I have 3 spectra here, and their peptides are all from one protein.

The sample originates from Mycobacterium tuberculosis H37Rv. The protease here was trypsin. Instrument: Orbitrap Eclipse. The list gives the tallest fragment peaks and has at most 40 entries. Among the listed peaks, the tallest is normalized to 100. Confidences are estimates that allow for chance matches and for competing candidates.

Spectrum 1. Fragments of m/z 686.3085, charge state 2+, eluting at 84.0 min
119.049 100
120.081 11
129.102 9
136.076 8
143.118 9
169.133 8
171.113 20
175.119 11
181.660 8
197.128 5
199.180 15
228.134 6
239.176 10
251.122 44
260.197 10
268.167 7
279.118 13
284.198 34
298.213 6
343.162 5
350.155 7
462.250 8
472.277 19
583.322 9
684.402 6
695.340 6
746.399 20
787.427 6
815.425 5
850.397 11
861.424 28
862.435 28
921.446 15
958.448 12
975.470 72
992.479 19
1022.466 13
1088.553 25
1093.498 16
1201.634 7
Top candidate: MFAC[+57.0215]FDQPDLK
Reliability: near certain, 99%
What each peak is: 120.08 is immonium F, 129.10 is y1-H2O, 251.12 is a2, 260.20 is y2, 279.12 is b2, 350.16 is b3, 472.28 is y4, 862.44 is y7, 1022.47 is y8, 1093.50 is y9

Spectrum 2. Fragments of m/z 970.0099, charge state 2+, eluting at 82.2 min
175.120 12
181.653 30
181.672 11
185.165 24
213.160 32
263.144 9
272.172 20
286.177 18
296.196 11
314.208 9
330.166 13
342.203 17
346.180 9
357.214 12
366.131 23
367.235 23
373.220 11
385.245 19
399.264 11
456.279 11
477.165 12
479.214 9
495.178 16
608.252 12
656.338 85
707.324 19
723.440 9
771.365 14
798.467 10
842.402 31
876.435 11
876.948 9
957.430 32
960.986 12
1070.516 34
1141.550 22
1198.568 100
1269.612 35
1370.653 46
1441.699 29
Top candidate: IVTALATAGAIDADGPETPR
Reliability: near certain, 99%
What each peak is: 175.12 is y1, 185.17 is a2, 213.16 is b2, 272.17 is y2, 286.18 is int TAL, 296.20 is b3-H2O, 314.21 is b3, 357.21 is int TALA, 367.24 is b4-H2O, 373.22 is y3, 385.25 is b4, 656.34 is y6, 723.44 is b8-H2O, 771.37 is y7, 798.47 is b9, 842.40 is y8, 957.43 is y9, 1070.52 is y10, 1141.55 is y11, 1198.57 is y12, 1269.61 is y13, 1370.65 is y14, 1441.70 is y15

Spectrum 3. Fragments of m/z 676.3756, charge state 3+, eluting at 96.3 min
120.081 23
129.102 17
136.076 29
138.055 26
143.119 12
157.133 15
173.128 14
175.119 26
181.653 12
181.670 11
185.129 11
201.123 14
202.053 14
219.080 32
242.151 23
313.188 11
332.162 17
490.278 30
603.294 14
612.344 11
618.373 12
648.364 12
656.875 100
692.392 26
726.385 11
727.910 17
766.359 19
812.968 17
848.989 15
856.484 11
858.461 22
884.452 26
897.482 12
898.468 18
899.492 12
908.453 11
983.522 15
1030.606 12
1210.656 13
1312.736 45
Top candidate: AM[+15.9949]IAGIAAPGQGELLKPFAR
Reliability: near certain, 99%
What each peak is: 120.08 is immonium F, 157.13 is int IA-CO, 175.12 is y1, 185.13 is int IA, 219.08 is b2, 242.15 is int IAG, 313.19 is int AGIA, 332.16 is b3, 490.28 is y4, 618.37 is y5, 648.36 is y12-NH3++, 656.88 is y12++, 692.39 is y13++, 727.91 is y14++, 812.97 is y16++, 1030.61 is y9, 1312.74 is y12

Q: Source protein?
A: Aminopeptidase N (pepN, L7N655).

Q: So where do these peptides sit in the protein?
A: MFACFDQPDLK (138-148), IVTALATAGAIDADGPETPR (697-716), AMIAGIAAPGQGELLKPFAR (766-785).

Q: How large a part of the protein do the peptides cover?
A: In residues: 51 of 861, or 6%.